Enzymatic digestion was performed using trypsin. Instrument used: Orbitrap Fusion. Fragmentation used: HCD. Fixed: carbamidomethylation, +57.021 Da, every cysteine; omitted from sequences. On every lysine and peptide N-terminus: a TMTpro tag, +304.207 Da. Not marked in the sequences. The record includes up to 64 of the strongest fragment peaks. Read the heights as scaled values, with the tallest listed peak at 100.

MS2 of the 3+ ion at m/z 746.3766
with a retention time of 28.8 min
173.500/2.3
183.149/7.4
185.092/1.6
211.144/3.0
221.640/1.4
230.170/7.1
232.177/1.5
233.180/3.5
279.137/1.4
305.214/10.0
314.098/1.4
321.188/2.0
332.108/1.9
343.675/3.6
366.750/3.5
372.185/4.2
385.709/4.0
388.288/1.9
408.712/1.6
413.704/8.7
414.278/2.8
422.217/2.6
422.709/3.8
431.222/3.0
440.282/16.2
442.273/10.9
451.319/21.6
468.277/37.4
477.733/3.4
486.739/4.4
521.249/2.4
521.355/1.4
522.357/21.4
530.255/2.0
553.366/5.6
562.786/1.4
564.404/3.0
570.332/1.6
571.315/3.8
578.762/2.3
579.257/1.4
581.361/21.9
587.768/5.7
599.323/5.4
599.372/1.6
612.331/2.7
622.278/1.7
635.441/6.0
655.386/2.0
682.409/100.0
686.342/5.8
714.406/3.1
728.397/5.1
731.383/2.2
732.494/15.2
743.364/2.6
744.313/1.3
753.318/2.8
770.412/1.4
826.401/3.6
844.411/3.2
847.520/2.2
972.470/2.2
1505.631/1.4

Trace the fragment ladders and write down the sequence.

A precursor at m/z 746.3766 with charge 3+ means a neutral mass of 2236.108 Da.

y series (read from the C-terminus; start 19.018, water plus a proton):
y1 451.319: +432.301 = K(+304.21)
y2 522.357: +71.038 = A
y3 635.441: +113.084 = L/I
y4 732.494: +97.053 = P
y5 847.520: +115.026 = D
From the final y ion to the full peptide (MH+): 1389.60 = an open gap

With a proton (1.007) as the starting point, the b ladder from the N-terminus reads:
b1 442.273: +441.266 = H with the terminal +304.21
b2 571.315: +129.042 = E
b3 686.342: +115.027 = D
b4 743.364: +57.022 = G
b5 844.411: +101.047 = T
b6 972.470: +128.059 = Q
b 1505.631: +533.161 = an open gap

Across the two ladders, b 972.470 to the complement of y 847.520: 418.13 = an open gap

What the steps support is HEDGTQ[418.13 Da]DPLAK; they leave the rest open. Mass does not tell L from I, so L stands for either.

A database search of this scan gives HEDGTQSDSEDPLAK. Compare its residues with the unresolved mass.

The gap of 418.13 is SDSE, calculated 418.134.
The whole peptide comes to 2236.110 Da, against 2236.108 measured.

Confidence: 0.99
Marked peaks: 451.32 is y1 | 522.36 is y2 | 635.44 is y3 | 732.49 is y4 | 366.75 is y4++ | 847.52 is y5 | 442.27 is b1 | 221.64 is b1++ | 571.32 is b2 | 686.34 is b3 | 343.68 is b3++ | 743.36 is b4 | 372.19 is b4++ | 844.41 is b5 | 422.71 is b5++ | 972.47 is b6 | 486.74 is b6++ | 530.26 is b7++ | 587.77 is b8++ | 1505.63 is b11 | 753.32 is b11++ | 826.40 is b5-H2O | 413.70 is b5-H2O++ | 477.73 is b6-H2O++ | 521.25 is b7-H2O++ | 578.76 is b8-H2O++ | 579.26 is b8-NH3++ | 622.28 is b9-H2O++ | 744.31 is b11-H2O++ | 414.28 is a1 | 314.10 is DSE-H2O internal | 332.11 is DSE internal | 305.21 is cleaved tag